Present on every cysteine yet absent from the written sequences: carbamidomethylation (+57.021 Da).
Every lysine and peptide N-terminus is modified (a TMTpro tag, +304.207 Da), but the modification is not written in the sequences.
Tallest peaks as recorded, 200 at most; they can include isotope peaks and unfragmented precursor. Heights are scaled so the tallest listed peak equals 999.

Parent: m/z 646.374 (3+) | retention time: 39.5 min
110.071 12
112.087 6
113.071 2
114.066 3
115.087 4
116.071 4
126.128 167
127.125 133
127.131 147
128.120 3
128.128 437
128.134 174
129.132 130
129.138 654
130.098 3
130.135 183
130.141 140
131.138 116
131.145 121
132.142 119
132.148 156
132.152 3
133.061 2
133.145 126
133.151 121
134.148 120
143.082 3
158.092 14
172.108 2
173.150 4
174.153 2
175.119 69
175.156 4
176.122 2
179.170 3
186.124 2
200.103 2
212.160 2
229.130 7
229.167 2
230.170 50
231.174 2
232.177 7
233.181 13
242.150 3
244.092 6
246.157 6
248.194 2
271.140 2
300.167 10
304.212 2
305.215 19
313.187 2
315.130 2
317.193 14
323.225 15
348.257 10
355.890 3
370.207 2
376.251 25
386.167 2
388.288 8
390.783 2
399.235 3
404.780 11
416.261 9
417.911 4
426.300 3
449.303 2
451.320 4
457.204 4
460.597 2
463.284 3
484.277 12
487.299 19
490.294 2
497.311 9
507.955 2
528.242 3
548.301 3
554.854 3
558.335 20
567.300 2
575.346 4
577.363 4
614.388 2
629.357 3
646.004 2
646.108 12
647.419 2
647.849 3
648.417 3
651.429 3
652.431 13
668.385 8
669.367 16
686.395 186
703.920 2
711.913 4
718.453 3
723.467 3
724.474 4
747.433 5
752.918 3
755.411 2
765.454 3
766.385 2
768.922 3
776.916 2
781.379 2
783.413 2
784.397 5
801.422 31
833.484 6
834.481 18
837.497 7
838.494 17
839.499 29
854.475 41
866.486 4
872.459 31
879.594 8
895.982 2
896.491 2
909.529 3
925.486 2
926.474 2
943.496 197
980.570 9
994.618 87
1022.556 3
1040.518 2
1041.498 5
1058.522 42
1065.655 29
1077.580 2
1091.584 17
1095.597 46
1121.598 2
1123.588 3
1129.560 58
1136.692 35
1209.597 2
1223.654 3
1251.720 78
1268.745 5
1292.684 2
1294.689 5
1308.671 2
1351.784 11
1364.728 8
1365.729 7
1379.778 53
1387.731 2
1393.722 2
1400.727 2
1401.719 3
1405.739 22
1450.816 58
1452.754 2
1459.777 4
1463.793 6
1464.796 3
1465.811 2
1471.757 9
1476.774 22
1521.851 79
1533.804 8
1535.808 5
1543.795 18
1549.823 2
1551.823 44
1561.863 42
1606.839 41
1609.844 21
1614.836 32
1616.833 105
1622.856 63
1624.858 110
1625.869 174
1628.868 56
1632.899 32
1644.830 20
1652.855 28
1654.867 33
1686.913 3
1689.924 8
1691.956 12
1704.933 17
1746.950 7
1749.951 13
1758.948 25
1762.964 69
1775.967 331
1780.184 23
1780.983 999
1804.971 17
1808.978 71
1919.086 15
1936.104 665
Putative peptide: AKADAADQAAVAAR [firm]
Chemical formula: C70[13C]14H143N21[15N]4O26 | Matched intensity: 54% | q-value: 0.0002 | Precursor neutral mass: 1936.100 Da | Stretches of unproven order: none
Assigned peaks: 112.087 -> imm R-NH3 | 126.128 -> tag reporter | 127.125 -> tag reporter | 127.131 -> tag reporter | 128.128 -> tag reporter | 128.134 -> tag reporter | 129.132 -> tag reporter | 129.138 -> tag reporter | 130.135 -> tag reporter | 130.141 -> tag reporter | 131.138 -> tag reporter | 131.145 -> tag reporter | 132.142 -> tag reporter | 132.148 -> tag reporter | 132.152 -> tag reporter | 133.145 -> tag reporter | 133.151 -> tag reporter | 134.148 -> tag reporter | 158.092 -> y1-NH3 | 175.119 -> y1 | 176.122 -> y1 13C | 229.130 -> y2-NH3 | 242.150 -> int(AAV) | 246.157 -> y2 | 271.140 -> int(QAA) | 300.167 -> y3-NH3 | 305.215 -> cleaved tag | 313.187 -> int(AAVA) | 315.130 -> int(ADQ) | 317.193 -> y3 | 348.257 -> a1 | 370.207 -> int(QAAV) | 376.251 -> b1 | 386.167 -> int(AADQ) | 399.235 -> y4-NH3 | 404.780 -> b2(2+) | 416.261 -> y4 | 487.299 -> y5 | 558.335 -> y6 | 669.367 -> y7-NH3 | 686.395 -> y7 | 752.918 -> b10-NH3(2+) | 783.413 -> y8-H2O | 784.397 -> y8-NH3 | 801.422 -> y8 | 872.459 -> y9 | 879.594 -> b3 | 925.486 -> y10-H2O | 926.474 -> y10-NH3 | 943.496 -> y10 | 994.618 -> b4 | 1040.518 -> y11-H2O | 1041.498 -> y11-NH3 | 1058.522 -> y11 | 1065.655 -> b5 | 1129.560 -> y12 | 1136.692 -> b6 | 1251.720 -> b7 | 1351.784 -> a8 | 1379.778 -> b8 | 1450.816 -> b9 | 1521.851 -> b10 | 1561.863 -> y13 | 1691.956 -> b12

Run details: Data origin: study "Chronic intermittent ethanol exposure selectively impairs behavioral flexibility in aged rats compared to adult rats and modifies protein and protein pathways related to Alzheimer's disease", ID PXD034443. The specimen is from Rattus norvegicus. Recorded for this sample: material: hippocampus; time: young adult (8 weeks old at start); tmt mix: ethanol gavage and water gavage rats; fraction: 2. enzyme=trypsin. Note that the instrument was Q Exactive HF.